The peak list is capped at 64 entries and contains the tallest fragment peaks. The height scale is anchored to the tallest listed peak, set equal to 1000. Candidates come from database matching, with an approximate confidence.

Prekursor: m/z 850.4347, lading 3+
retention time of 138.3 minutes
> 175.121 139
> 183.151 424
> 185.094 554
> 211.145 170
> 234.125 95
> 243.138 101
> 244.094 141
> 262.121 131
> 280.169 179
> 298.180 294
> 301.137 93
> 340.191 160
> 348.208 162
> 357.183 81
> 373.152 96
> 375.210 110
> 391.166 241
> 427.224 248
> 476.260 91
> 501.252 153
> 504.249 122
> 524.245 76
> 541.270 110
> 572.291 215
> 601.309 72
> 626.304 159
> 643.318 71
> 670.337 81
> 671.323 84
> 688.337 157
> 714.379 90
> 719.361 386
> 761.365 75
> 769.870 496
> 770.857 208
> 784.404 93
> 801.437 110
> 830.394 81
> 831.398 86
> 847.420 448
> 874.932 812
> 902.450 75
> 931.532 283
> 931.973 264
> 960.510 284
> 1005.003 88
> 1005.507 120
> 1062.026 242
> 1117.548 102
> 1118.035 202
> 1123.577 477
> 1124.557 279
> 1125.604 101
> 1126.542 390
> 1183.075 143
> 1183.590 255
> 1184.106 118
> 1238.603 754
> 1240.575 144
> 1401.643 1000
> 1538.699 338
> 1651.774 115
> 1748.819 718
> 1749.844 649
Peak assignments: y1 = 175.121; y3 = 501.252; y4 = 572.291; y5 = 719.361; y6 = 847.420; y7 = 960.510; y8 = 1123.577; y9 = 1238.603; y10 = 1401.643; y11 = 1538.699; y11^2+ = 769.870; y12 = 1651.774; y13^2+ = 874.932; y15^2+ = 1005.003; y16^2+ = 1062.026; y17^2+ = 1126.542; y18^2+ = 1183.075; b2 = 185.094; b3 = 298.180; b4 = 427.224; b5 = 541.270; b6 = 688.337; b7 = 801.437; y6-17 = 830.394; y11-17^2+ = 761.365; y17-18^2+ = 1117.548; y17-17^2+ = 1118.035; b3-18 = 280.169; b5-17 = 524.245; b6-18 = 670.337; b6-17 = 671.323; b7-17 = 784.404; internal PI-28 = 183.151; internal PI = 211.145; internal NF-28 = 234.125; internal IE = 243.138; internal EN = 244.094; internal NF = 262.121; internal PIE = 340.191; internal PLH = 348.208; internal IEN = 357.183; internal ENF-18 = 373.152; internal NFL = 375.210; internal ENF = 391.166; internal IENF = 504.249; internal PIENF = 601.309; internal PLHYD = 626.304; y6-17 isotope = 831.398; y15^2+ isotope = 1005.507
Proposed peptide: SPIENFLPLHYDYLQFAYYR - confident, 99%
Chemical formula: C124H169N27O32
Calculated mass: 2548.2427 Da
Mass error: +15.5 ppm
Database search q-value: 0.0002
Protein: Prolyl 3-hydroxylase 2 (P3H2, Q8IVL5)
Position in protein: 299-318
Protein's organism: Homo sapiens
Neutral mass: 2548.282 Da
Order not fixed by the main ion series: S1-P2

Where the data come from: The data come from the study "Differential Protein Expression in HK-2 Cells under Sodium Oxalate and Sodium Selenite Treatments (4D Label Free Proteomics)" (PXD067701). The sample is from Homo sapiens. Conditions of this sample: strain: HK-2; material: cells; treatment: sodium oxalate. Digestion enzyme: trypsin. Instrument = Q Exactive; fragmentation = HCD.